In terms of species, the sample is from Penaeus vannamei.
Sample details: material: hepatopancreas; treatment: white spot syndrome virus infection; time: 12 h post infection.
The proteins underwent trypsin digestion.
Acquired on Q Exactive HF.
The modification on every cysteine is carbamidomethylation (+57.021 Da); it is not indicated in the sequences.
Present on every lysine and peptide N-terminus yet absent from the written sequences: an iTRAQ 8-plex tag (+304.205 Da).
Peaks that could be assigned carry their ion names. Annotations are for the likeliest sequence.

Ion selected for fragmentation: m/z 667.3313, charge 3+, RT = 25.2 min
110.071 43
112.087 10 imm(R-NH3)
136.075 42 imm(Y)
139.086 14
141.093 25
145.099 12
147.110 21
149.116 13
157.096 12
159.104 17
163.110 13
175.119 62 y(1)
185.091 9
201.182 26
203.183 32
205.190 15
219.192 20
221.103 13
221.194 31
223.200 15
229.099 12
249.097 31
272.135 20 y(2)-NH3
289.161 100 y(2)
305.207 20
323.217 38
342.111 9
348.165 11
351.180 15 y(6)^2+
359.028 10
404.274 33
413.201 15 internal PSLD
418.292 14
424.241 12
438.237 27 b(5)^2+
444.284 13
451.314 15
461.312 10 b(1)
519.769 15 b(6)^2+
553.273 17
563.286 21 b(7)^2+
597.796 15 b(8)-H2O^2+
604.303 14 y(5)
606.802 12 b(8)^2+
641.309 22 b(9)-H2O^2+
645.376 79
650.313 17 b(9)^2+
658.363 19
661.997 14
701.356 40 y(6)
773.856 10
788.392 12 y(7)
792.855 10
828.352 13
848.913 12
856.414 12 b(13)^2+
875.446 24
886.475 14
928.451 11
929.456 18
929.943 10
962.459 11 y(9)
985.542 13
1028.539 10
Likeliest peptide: RPMGEYSSSPSLDNR
Estimated confidence: confident, 99%
Lower-ranked matches: none
Modifications: only the fixed ones; Molecular formula: C76[13C]7H134N25[15N]O29S; Calculated monoisotopic mass: 1998.9736 Da; Precursor mass error: -0.8 ppm; Cleavages seen: 9 of 14; Source protein: Uncharacterized protein (C7M84_015074, A0A3R7QGS5); Location: 141-155; Order taken from the database: P2-E5, S11-D13